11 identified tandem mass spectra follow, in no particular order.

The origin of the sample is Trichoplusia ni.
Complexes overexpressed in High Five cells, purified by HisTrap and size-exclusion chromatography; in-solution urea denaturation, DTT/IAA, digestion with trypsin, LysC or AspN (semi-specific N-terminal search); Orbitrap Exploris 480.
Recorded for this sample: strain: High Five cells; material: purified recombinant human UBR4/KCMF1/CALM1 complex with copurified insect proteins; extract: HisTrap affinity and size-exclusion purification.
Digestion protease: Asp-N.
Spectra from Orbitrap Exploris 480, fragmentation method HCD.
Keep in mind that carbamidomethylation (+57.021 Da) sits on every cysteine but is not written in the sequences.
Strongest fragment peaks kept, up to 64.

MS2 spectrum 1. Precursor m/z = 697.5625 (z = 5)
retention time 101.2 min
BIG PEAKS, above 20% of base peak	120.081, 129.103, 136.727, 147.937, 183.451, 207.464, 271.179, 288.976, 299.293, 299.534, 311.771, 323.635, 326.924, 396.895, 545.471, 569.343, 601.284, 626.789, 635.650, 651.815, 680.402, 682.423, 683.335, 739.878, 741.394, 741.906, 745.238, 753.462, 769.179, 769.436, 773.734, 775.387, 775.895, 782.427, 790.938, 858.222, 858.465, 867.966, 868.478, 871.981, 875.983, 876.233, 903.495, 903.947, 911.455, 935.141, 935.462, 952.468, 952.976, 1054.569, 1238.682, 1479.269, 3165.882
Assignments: 601.284 y(5), 626.789 y(10) 2+, 683.335 y(11) 2+, 739.878 y(12) 2+, 775.387 y(13) 2+, 903.947 y(16) 2+, 952.468 y(17) 2+, 569.343 b(5), 682.423 b(6), 753.462 b(7), 1054.569 b(10), 1238.682 b(12), 741.394 b(14) 2+, 790.938 b(15) 2+, 867.966 b(17) 2+, 903.495 b(18) 2+, 782.427 b(15)-NH3 2+, 952.976 y(17) 2+ isotope
Top hit: DIRALIAADDLAKDVPGAEALLEKHQEHKGEM
Probability: 0.90
Error: -1.9 ppm
Matched intensity: 43%
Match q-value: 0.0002
Protein match: Spectrin alpha chain isoform X1 (LOC113494614, A0A7E5VKL6)

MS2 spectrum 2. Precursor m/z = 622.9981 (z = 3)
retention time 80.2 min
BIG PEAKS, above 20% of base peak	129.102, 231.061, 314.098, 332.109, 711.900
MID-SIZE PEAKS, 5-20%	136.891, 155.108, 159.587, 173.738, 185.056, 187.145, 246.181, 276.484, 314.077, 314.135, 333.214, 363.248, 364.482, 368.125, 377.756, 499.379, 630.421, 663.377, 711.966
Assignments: 246.181 y(2), 333.214 y(3), 630.421 y(6), 663.377 y(12) 2+, 711.900 y(13) 2+, 231.061 b(2), 332.109 b(3), 129.102 y(1)-H2O, 314.098 b(3)-H2O, 314.135 PSE internal
Top hit: DDTLPSEVDKHLLASVK
Probability: 0.90
Error: -0.5 ppm
Matched intensity: 66%
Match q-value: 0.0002
Protein match: 116 kDa U5 small nuclear ribonucleoprotein component (LOC113494621, A0A7E5VKK1)

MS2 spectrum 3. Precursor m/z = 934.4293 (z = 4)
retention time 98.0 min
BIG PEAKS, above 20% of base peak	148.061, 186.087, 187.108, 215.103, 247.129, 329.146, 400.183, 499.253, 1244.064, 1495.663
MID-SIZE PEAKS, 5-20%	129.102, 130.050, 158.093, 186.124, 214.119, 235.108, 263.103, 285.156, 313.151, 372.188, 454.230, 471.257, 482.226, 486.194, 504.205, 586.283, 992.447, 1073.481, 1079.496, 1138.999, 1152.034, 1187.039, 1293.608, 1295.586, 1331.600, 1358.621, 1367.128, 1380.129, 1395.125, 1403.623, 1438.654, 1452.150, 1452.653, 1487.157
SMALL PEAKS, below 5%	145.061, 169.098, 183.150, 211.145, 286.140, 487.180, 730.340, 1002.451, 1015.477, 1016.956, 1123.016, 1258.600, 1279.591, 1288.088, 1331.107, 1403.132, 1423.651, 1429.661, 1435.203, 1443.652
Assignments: 148.061 y(1), 247.129 y(2), 1079.496 y(20) 2+, 1367.128 y(25) 2+, 215.103 b(2), 329.146 b(3), 400.183 b(4), 499.253 b(5), 586.283 b(6), 730.340 b(8), 1002.451 b(11), 130.050 y(1)-H2O, 1358.621 y(25)-NH3 2+, 482.226 b(5)-NH3, 187.108 a(2), 372.188 a(4), 471.257 a(5), 145.061 SG internal, 158.093 NA-CO internal, 183.150 PL-CO internal, 186.087 NA internal, 186.124 VN-CO internal, 211.145 PL internal, 214.119 VN internal, 235.108 YA internal, 285.156 VNA internal, 313.151 NTP internal
Top hit: DVNAVSGSGNTPLMYACAGGHEECVRALLESGANVE
Probability: 0.90
Error: +3.0 ppm
Matched intensity: 64%
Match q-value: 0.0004
Protein match: Ankyrin repeat domain-containing protein 17 isoform X1 (LOC113496677, A0A7E5VUF2)

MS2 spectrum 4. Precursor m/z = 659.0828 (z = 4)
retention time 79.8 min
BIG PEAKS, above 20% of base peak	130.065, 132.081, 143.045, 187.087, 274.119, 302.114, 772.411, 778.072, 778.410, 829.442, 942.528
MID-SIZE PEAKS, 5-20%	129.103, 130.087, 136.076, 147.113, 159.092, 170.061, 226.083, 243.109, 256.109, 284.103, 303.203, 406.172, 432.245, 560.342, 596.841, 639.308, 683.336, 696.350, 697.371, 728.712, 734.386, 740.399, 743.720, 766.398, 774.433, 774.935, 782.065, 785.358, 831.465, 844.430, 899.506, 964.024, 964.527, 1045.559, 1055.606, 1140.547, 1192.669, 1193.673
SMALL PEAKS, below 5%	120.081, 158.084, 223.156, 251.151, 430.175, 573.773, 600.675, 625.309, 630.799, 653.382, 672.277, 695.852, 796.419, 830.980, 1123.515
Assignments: 147.113 y(1), 303.203 y(3), 432.245 y(4), 560.342 y(5), 772.411 y(7), 829.442 y(8), 942.528 y(9), 1055.606 y(10), 1192.669 y(11), 596.841 y(11) 2+, 653.382 y(12) 2+, 774.433 y(14) 2+, 830.980 y(15) 2+, 899.506 y(16) 2+, 964.024 y(17) 2+, 1045.559 y(18) 2+, 697.371 y(18) 3+, 778.072 y(20) 3+, 302.114 b(2), 129.103 y(1)-H2O, 130.087 y(1)-NH3, 284.103 b(2)-H2O, 274.119 a(2), 223.156 HI-CO internal, 243.109 NQ internal, 251.151 HI internal, 406.172 NQY internal, 430.175 YEH internal, 136.076 immonium Y, 159.092 immonium W, 774.935 y(14) 2+ isotope, 778.410 y(20) 3+ isotope, 964.527 y(17) 2+ isotope, 1193.673 y(11) isotope
Top hit: DWNQYEHINQIHLLGPDKEGVK
Probability: 0.98
Error: -0.5 ppm
Matched intensity: 68%
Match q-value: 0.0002
Protein match: Protein virilizer (LOC113498227, A0A7E5W057)

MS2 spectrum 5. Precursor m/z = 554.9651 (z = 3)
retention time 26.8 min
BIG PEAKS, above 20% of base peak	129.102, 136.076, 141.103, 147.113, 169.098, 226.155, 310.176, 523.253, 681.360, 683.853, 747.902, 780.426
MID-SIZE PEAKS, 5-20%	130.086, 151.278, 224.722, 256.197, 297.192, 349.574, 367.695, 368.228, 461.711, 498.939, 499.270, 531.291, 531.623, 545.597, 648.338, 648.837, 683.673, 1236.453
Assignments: 147.113 y(1), 310.176 y(2), 681.360 y(6), 780.426 y(7), 648.338 y(13) 2+, 683.853 y(14) 2+, 747.902 y(15) 2+, 498.939 y(15) 3+, 531.291 y(16) 3+, 169.098 b(2), 297.192 b(3), 368.228 b(4), 129.102 y(1)-H2O, 130.086 y(1)-NH3, 141.103 a(2), 226.155 PK internal, 136.076 immonium Y, 499.270 y(15) 3+ isotope, 531.623 y(16) 3+ isotope, 648.837 y(13) 2+ isotope
Top hit: APKAGGDSAKVNSAVYK
Probability: 0.90
Error: -0.1 ppm
Matched intensity: 83%
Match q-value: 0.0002
Protein match: T-complex protein 1 subunit delta (LOC113497142, A0A7E5VVN0)

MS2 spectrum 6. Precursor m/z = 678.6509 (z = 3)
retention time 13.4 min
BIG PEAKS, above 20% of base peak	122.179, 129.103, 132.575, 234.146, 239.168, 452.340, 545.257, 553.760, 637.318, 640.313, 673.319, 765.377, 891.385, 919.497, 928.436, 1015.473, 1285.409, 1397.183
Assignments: 234.146 y(2), 637.318 y(6), 765.377 y(7), 928.436 y(8), 1015.473 y(9), 640.313 y(17) 3+, 891.385 b(8), 553.760 b(10) 2+, 129.103 y(1)-H2O
Top hit: DRQTSSTDKSYQTQSSSK
Probability: 0.90
Error: +0.5 ppm
Matched intensity: 65%
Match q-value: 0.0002
Protein match: Titin isoform X1 (LOC113495447, A0A7E5VNR1)

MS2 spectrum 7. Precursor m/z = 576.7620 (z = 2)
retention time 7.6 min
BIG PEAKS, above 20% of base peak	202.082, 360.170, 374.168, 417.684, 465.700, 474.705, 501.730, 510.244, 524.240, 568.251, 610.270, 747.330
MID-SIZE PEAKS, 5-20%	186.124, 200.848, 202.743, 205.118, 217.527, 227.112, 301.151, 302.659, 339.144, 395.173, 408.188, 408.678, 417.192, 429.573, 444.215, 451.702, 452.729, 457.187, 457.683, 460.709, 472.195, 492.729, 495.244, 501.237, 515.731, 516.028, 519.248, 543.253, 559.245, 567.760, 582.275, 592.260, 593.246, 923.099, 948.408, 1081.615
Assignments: 205.118 y(2), 543.253 y(5), 519.248 y(9) 2+, 610.270 b(5), 747.330 b(6), 374.168 b(6) 2+, 417.684 b(7) 2+, 948.408 b(8), 474.705 b(8) 2+, 524.240 b(9) 2+, 301.151 y(3)-H2O, 510.244 y(9)-H2O 2+, 592.260 b(5)-H2O, 593.246 b(5)-NH3, 408.678 b(7)-H2O 2+, 465.700 b(8)-H2O 2+, 515.731 b(9)-NH3 2+, 582.275 a(5), 567.760 prec-H2O 2+, 568.251 prec-NH3 2+, 202.082 SN internal, 339.144 HSN internal, 495.244 SRNH internal
Top hit: DSRNHHSNVS
Probability: 0.99
Error: +2.3 ppm
Matched intensity: 70%
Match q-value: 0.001
Protein match: Protein shuttle craft (LOC113492111, A0A7E5VAD5)

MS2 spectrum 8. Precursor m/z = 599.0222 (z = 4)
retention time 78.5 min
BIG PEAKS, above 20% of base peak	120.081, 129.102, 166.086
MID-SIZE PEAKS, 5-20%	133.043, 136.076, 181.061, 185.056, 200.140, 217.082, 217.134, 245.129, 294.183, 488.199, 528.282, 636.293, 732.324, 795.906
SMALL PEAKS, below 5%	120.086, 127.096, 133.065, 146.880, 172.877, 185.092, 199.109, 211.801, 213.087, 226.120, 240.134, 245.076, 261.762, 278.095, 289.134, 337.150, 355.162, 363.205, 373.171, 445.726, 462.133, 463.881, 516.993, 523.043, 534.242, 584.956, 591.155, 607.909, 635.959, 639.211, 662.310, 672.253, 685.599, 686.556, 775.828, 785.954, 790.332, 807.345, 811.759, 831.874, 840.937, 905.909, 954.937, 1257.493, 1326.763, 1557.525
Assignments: 166.086 y(1), 294.183 y(2), 528.282 y(4), 635.959 y(15) 3+, 245.076 b(2), 373.171 b(3), 488.199 b(4), 732.324 b(6), 355.162 b(3)-H2O, 217.082 a(2), 363.205 KYA internal, 120.081 immonium F, 133.043 immonium C(cam), 136.076 immonium Y, 636.293 y(15) 3+ isotope
Top hit: DEKDPFLCHACGFCKYAKF
Probability: 0.90
Error: +6.6 ppm
Matched intensity: 41%
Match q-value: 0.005
Protein match: Protein purity of essence (LOC113494523, A0A7E5VK81)

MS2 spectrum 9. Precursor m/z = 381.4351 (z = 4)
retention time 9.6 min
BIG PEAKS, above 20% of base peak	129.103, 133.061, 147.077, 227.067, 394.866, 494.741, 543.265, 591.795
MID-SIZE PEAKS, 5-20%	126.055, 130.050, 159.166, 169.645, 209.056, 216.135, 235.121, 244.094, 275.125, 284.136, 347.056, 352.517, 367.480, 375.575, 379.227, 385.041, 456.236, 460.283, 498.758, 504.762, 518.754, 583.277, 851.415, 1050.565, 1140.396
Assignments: 147.077 y(1), 284.136 y(2), 851.415 y(6), 494.741 y(7) 2+, 543.265 y(8) 2+, 591.795 y(9) 2+, 394.866 y(9) 3+, 244.094 b(2), 130.050 y(1)-NH3, 583.277 y(9)-NH3 2+, 227.067 b(2)-NH3, 235.121 PH internal, 275.125 HH internal
Top hit: DQPPPHHRHHHQ
Probability: 0.99
Error: +1.7 ppm
Matched intensity: 47%
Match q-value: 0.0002
Protein match: Ankyrin repeat domain-containing protein 17 isoform X1 (LOC113496677, A0A7E5VUF2)

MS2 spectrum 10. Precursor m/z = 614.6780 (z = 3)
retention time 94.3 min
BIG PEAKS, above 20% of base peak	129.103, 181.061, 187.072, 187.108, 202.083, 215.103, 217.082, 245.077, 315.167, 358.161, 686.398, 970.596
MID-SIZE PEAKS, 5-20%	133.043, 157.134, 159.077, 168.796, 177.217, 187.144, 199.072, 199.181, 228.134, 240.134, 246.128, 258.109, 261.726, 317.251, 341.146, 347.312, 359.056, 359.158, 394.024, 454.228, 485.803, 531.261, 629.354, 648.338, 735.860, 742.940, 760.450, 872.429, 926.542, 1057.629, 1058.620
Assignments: 760.450 y(7), 970.596 y(9), 485.803 y(9) 2+, 1057.629 y(10), 686.398 y(13) 2+, 742.940 y(14) 2+, 245.077 b(2), 358.161 b(3), 872.429 b(8), 217.082 a(2), 315.167 ISN internal
Top hit: DELISNLSPIGKKSDIL
Probability: 0.90
Error: -1.3 ppm
Matched intensity: 42%
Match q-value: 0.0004
Protein match: Titin homolog (LOC113500926, A0A7E5WB68)

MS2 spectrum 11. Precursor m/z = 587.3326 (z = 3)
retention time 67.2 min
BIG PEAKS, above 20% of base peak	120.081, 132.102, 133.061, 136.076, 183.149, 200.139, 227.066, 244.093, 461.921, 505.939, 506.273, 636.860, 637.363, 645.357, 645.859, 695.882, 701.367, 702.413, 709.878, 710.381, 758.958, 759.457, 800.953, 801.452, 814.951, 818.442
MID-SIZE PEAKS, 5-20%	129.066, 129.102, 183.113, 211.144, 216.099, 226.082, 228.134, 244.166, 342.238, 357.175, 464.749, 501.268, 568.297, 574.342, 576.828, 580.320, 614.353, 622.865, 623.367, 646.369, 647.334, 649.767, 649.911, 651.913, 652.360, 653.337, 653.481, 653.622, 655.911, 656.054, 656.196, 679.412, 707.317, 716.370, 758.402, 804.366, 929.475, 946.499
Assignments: 132.102 y(1), 342.238 y(3), 645.859 y(10) 2+, 702.413 y(11) 2+, 758.958 y(12) 2+, 244.093 b(2), 357.175 b(3), 576.828 b(9) 2+, 645.357 b(10) 2+, 709.878 b(11) 2+, 758.402 b(12) 2+, 814.951 b(13) 2+, 580.320 y(9)-H2O 2+, 636.860 y(10)-H2O 2+, 637.363 y(10)-NH3 2+, 226.082 b(2)-H2O, 227.066 b(2)-NH3, 701.367 b(11)-NH3 2+, 216.099 a(2), 710.381 b(11) 2+ isotope, 759.457 y(12) 2+ isotope
Top hit: DQLLIRQERHEPLL
Probability: 0.99
Error: +1.1 ppm
Matched intensity: 45%
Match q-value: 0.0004
Protein match: Uncharacterized protein LOC113495989 isoform X1 (LOC113495989, A0A7E5VRB3)